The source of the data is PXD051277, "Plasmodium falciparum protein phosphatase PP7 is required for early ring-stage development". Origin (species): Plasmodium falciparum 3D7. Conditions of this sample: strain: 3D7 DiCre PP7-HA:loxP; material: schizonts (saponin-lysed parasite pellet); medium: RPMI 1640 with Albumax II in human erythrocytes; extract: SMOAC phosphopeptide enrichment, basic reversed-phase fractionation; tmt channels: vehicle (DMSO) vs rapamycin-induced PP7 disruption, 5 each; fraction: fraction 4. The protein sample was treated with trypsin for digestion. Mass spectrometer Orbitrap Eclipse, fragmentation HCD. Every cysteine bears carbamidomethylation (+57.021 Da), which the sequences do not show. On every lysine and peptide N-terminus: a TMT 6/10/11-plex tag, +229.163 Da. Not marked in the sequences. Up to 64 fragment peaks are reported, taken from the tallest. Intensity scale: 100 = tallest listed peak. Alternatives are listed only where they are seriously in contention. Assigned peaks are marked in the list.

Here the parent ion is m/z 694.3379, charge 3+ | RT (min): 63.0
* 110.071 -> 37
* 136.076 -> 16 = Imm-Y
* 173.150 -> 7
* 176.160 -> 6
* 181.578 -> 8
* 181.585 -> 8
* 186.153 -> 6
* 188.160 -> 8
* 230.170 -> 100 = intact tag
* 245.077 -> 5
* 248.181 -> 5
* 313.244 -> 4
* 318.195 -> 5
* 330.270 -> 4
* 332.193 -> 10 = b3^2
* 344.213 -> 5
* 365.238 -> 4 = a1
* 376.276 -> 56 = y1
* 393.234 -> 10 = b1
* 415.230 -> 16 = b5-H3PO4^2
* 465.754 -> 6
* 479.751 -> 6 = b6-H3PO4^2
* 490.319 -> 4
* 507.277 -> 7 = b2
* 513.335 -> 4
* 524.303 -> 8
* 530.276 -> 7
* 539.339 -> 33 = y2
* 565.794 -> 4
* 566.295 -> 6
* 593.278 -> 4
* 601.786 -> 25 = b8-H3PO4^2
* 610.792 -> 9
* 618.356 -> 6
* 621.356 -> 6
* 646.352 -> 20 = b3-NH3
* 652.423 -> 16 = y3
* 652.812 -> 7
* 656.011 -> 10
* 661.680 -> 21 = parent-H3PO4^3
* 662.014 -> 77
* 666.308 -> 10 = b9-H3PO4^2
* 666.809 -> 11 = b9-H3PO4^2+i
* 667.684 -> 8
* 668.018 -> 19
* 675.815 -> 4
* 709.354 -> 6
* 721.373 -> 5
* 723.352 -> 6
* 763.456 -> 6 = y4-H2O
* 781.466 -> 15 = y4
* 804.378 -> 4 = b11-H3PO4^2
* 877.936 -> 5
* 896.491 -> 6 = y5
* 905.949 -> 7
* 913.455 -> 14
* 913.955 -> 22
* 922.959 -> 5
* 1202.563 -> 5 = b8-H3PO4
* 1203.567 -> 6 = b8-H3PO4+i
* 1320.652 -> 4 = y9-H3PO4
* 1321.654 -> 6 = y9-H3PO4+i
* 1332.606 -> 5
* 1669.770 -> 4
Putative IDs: {"YNRPS[Phospho]EEDELYK": 0.99}
Modifications: phosphorylation on S5
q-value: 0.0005
Measured neutral mass: 2079.992 Da
Stretches of unproven order: P4-E7